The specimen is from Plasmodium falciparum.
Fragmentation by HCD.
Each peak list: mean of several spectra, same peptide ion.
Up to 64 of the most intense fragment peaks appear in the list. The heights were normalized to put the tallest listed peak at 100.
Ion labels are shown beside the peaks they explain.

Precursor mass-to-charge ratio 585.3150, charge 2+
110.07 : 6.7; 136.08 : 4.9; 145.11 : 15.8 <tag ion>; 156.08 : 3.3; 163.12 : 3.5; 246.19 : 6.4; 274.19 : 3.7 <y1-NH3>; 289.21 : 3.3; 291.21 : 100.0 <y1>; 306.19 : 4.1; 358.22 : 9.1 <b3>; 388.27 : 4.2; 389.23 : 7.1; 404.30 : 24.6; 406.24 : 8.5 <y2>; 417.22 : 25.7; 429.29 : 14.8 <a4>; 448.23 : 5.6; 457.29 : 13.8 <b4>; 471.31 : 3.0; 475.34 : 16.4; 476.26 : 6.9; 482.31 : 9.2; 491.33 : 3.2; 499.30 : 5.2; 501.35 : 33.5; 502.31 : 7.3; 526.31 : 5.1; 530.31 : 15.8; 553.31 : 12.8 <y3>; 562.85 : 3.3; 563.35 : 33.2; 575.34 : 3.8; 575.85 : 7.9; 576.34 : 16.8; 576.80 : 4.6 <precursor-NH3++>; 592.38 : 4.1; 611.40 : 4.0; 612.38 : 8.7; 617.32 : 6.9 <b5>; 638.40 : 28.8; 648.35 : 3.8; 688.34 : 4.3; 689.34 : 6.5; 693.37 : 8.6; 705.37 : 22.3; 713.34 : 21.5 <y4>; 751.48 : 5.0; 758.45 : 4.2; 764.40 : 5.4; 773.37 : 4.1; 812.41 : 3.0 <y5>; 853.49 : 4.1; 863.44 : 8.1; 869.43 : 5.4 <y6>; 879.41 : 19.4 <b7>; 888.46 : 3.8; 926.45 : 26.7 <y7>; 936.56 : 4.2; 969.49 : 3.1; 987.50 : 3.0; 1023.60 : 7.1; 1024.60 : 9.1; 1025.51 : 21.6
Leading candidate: (+144.10)-VGGVC(+57.02)FDK(+144.10) - 0.99
PTMs: an iTRAQ 4-plex tag on the N-terminus, carbamidomethylation on C5 and an iTRAQ 4-plex tag on K8 | Chemical formula: C46[13C]6H84N12[15N]2O14S | Monoisotopic mass: 1168.6154 Da | Order not fixed by the main ion series: none